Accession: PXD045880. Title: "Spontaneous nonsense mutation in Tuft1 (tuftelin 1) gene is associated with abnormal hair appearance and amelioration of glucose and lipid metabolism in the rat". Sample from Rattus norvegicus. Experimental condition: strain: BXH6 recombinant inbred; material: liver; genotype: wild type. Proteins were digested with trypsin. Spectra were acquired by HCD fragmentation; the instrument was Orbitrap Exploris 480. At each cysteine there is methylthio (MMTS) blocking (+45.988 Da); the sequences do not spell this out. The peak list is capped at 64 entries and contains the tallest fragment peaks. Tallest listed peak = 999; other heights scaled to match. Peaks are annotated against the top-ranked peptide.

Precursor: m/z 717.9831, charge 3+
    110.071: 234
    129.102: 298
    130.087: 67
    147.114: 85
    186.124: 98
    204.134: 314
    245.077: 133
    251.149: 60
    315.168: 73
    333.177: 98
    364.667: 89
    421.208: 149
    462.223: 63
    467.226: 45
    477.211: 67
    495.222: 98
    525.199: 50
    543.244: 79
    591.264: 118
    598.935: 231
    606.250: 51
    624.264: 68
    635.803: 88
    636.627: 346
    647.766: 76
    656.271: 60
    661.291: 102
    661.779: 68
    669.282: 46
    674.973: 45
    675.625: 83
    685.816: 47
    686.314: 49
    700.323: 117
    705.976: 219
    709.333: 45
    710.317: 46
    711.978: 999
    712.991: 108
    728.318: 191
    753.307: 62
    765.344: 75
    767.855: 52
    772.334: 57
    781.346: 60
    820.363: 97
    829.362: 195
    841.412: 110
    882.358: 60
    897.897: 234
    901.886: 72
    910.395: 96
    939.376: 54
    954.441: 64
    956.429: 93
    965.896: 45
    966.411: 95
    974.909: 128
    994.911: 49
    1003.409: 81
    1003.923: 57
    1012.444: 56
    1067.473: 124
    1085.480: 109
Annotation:
y(1) +K: 147.114
y(2) +G: 204.134
y(3) +E: 333.177
y(4) +E: 462.223
y(5) +E: 591.264
y(6) +H: 728.318
y(6) 2+: 364.667
y(7) +L: 841.412
y(7) 2+: 421.208
y(8) +D: 956.429
y(9) +E: 1085.480
y(9) 2+: 543.244
y(11) 2+ +GK: 635.803
y(12) 2+ +E: 700.323
y(14) 2+ +EE: 829.362
y(15) 2+ +H: 897.897
y(15) 3+: 598.935
y(16) 2+ +L: 954.441
y(16) 3+: 636.627
y(17) 3+ +D: 674.973
b(2) +ED: 245.077
b(4) +LH: 495.222
b(5) +E: 624.264
b(6) +E: 753.307
b(7) +E: 882.358
b(8) +G: 939.376
b(9) +K: 1067.473
b(11) 2+ +ED: 656.271
b(13) 2+ +LH: 781.346
b(15) 2+ +EE: 910.395
b(16) 2+ +E: 974.909
b(17) 2+ +G: 1003.409
y(1)-H2O: 129.102
y(1)-NH3: 130.087
y(2)-H2O: 186.124
y(3)-H2O: 315.168
y(6)-H2O: 710.317
y(14)-H2O 2+: 820.363
b(4)-H2O: 477.211
b(5)-H2O: 606.250
b(11)-NH3 2+: 647.766
b(13)-H2O 2+: 772.334
b(15)-NH3 2+: 901.886
b(16)-H2O 2+: 965.896
b(16)-NH3 2+: 966.411
b(17)-NH3 2+: 994.911
a(4): 467.226
p-H2O 3+: 711.978
internal-HEEE: 525.199
immonium H: 110.071
Proposed peptides: {"EDLHEEEGKEDLHEEEGK": "high, 99%"}
Mods: none
Precursor error: +1.6 ppm
Bond coverage: 17 of 17
Stretches of unproven order: none